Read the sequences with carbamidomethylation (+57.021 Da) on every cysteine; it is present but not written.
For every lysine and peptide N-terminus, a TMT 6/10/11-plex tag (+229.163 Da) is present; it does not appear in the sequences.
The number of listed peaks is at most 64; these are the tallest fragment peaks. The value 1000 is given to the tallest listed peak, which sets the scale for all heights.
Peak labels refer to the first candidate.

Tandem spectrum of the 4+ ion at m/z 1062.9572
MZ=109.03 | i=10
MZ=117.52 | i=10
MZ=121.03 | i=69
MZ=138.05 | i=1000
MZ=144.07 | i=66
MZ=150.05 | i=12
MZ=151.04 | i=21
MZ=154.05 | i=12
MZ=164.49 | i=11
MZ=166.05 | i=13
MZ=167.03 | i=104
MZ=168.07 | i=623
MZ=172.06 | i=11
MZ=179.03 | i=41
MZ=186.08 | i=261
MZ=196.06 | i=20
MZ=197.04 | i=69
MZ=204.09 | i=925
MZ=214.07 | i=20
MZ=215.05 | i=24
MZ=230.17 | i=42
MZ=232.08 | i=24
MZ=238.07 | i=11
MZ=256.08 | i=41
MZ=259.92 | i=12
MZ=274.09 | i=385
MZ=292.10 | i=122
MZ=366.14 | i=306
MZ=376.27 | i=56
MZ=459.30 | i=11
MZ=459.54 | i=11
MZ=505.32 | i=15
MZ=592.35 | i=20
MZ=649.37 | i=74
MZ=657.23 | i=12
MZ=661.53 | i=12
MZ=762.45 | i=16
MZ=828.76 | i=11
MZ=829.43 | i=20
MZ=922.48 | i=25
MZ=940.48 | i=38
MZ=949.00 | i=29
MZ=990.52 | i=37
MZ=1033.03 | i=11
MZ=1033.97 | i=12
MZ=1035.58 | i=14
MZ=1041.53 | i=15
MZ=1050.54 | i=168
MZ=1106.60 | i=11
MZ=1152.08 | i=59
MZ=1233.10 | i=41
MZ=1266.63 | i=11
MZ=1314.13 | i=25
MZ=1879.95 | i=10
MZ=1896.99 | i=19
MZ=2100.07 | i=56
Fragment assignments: y1 +K 376.27; y2 +E 505.32; y3 +S 592.35; y4 +G 649.37; y5 +I 762.45; y6 +C 922.48; y7 +L 1035.58; y8 +A 1106.60; y9 +C 1266.63; HexNAc fragment oxonium 138.05; HexNAc fragment oxonium 144.07; HexNAc-2H2O oxonium 168.07; HexNAc-H2O oxonium 186.08; HexNAc oxonium 204.09; NeuAc-H2O oxonium 274.09; NeuAc oxonium 292.10; HexHexNAc oxonium 366.14; HexHexNAcNeuAc oxonium 657.23; Y0++ 949.00; Y1++ 1050.54; Y2++ 1152.08; Y3++ 1233.10; Y4++ 1314.13; Y0 1896.99; Y1 2100.07; tag ion 230.17
Sequence: NSSLCALCIGSEK with an N-glycan of about 2352 Da, composition not settled
Assignment confidence: 90%

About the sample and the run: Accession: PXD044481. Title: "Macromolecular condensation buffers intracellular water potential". Species sampled: Mus musculus. Recorded for this sample: material: primary lung fibroblasts; tmt channels: control, hypoosmotic, hyperosmotic, low temperature, high temperature (duplicates) mixed in one run. The proteins had been digested by trypsin. Spectra from Q Exactive, fragmentation method HCD.